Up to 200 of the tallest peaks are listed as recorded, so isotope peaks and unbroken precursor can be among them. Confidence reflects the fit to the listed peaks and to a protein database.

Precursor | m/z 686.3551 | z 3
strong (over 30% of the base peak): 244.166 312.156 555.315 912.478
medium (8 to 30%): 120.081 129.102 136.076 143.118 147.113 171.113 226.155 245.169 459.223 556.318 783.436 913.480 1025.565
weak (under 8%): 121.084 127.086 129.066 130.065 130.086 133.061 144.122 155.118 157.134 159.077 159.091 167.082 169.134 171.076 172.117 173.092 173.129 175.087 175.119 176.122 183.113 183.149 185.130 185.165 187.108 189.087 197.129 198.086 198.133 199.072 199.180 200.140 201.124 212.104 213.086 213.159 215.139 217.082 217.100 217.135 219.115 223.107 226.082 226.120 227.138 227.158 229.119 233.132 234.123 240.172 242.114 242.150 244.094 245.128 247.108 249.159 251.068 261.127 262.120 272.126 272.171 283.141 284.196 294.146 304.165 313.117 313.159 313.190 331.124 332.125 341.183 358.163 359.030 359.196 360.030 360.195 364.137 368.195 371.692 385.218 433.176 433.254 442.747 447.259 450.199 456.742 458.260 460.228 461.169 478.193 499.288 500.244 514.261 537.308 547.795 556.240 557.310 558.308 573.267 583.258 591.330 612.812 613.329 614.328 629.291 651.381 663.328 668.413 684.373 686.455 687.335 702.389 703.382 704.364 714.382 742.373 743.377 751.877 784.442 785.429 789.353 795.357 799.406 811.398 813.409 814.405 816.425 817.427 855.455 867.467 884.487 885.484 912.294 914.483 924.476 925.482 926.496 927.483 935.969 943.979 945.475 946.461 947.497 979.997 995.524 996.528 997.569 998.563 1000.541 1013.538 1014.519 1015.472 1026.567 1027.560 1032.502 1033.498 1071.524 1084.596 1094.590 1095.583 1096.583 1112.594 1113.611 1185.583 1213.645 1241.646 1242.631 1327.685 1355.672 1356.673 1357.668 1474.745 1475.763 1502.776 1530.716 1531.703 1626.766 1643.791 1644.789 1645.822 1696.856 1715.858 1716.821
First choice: VALDRLDEISENFPVDPK, confident
PTMs: none | Elemental formula: C91H145N23O31 | Theoretical neutral mass: 2056.0477 Da | Precursor error: -2.0 ppm | Share of listed intensity explained: 66% | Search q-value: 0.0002 | From protein: T-complex protein 1 subunit epsilon (PTSG_10217, F2UQN0) | Position in protein: 139-156 | Measured neutral mass: 2056.043 Da | Order not shown by the fragments: V1-A2, D4-L6
Assignments:
m/z 120.08: imm(F)
m/z 121.08: imm(F) M+1
m/z 129.10: y1-H2O
m/z 130.09: y1-NH3
m/z 143.12: a2
m/z 144.12: a2 M+1
m/z 147.11: y1
m/z 157.13: int(AL-CO)
m/z 169.13: int(PV-CO)
m/z 171.11: b2
m/z 172.12: b2 M+1
m/z 173.13: int(IS-CO)
m/z 183.11: int(IS-H2O)
m/z 185.13: int(AL)
m/z 189.09: int(SE-CO)
m/z 197.13: int(PV)
m/z 198.13: int(PV) M+1
m/z 199.07: int(SE-H2O)
m/z 201.12: int(IS)
m/z 213.09: int(DP)
m/z 217.08: int(SE)
m/z 217.14: int(FP-CO)
m/z 226.08: int(EN-H2O)
m/z 226.16: y2-H2O
m/z 227.14: y2-NH3
m/z 227.16: y2-H2O M+1
m/z 229.12: int(LD)
m/z 234.12: int(NF-CO)
m/z 244.09: int(EN)
m/z 244.17: y2
m/z 245.13: int(FP)
m/z 245.17: y2 M+1
m/z 262.12: int(NF)
m/z 284.20: b3
m/z 312.16: int(PVD)
m/z 313.12: int(SEN-H2O)
m/z 313.16: int(PVD) M+1
m/z 331.12: int(SEN)
m/z 332.13: int(SEN) M+1
m/z 341.18: y3-H2O
m/z 358.16: int(LDE)
m/z 359.20: y3
m/z 385.22: int(LDR)
m/z 456.74: b8++
m/z 458.26: y4
m/z 459.22: int(FPVD)
m/z 460.23: int(FPVD) M+1
m/z 478.19: int(SENF)
m/z 500.24: int(DRLD)
m/z 514.26: int(RLDE)
m/z 547.80: b10-H2O++
m/z 612.81: b11-NH3++
m/z 651.38: b6-NH3
m/z 668.41: b6
m/z 684.37: y6-H2O
m/z 702.39: y6
m/z 751.88: b13++
m/z 783.44: b7
m/z 784.44: b7 M+1
m/z 799.41: y7-NH3
m/z 816.43: y7
m/z 817.43: y7 M+1
m/z 884.49: a8
m/z 885.48: a8 M+1
m/z 912.48: b8
m/z 913.48: b8 M+1
m/z 914.48: b8 M+2
m/z 943.98: y16++
m/z 945.48: y8
m/z 997.57: a9
m/z 1015.47: y9-NH3
m/z 1025.57: b9
m/z 1026.57: b9 M+1
m/z 1032.50: y9
m/z 1033.50: y9 M+1
m/z 1084.60: a10
m/z 1094.59: b10-H2O
m/z 1112.59: b10
m/z 1213.65: a11
m/z 1241.65: b11
m/z 1327.69: a12
m/z 1355.67: b12
m/z 1356.67: b12 M+1
m/z 1357.67: b12 M+2

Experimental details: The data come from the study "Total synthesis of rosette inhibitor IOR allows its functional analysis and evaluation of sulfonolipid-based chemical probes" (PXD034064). Proteolysis was carried out with trypsin.